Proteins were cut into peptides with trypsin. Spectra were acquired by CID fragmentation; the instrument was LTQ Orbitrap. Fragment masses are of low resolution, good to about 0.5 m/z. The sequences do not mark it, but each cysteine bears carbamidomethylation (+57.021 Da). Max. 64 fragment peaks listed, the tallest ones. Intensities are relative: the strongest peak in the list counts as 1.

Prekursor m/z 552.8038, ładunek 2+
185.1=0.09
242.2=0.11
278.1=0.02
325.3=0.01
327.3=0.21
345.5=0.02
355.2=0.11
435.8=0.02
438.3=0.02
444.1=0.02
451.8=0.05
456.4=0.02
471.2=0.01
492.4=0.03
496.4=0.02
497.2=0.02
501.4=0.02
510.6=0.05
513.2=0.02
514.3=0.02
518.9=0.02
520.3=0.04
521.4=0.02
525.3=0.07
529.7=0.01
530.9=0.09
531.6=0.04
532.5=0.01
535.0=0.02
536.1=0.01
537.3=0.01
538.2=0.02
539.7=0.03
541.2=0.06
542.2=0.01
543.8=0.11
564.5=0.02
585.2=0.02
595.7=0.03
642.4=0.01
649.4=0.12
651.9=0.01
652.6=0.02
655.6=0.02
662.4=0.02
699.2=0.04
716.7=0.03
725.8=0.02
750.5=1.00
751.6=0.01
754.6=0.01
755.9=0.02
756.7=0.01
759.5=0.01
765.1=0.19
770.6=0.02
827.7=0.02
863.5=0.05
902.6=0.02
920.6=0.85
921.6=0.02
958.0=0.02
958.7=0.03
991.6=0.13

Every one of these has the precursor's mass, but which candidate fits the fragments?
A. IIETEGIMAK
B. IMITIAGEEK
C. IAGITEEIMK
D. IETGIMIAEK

Candidate C: IAGITEEIMK. The matched b and y ions number 5 for A, 3 for B, 16 for C and 4 for D.

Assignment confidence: 0.99
Peak annotations: 185.1 (b2), 242.2 (b3), 327.3 (a4), 355.2 (b4), 438.3 (b5-H2O), 451.8 (y8-H2O++), 496.4 (y9++), 520.3 (y4), 543.8 (p-H2O++), 649.4 (y5), 750.5 (y6), 751.6 (y6 13C), 863.5 (y7), 920.6 (y8), 921.6 (y8 13C), 958.7 (b9), 991.6 (y9)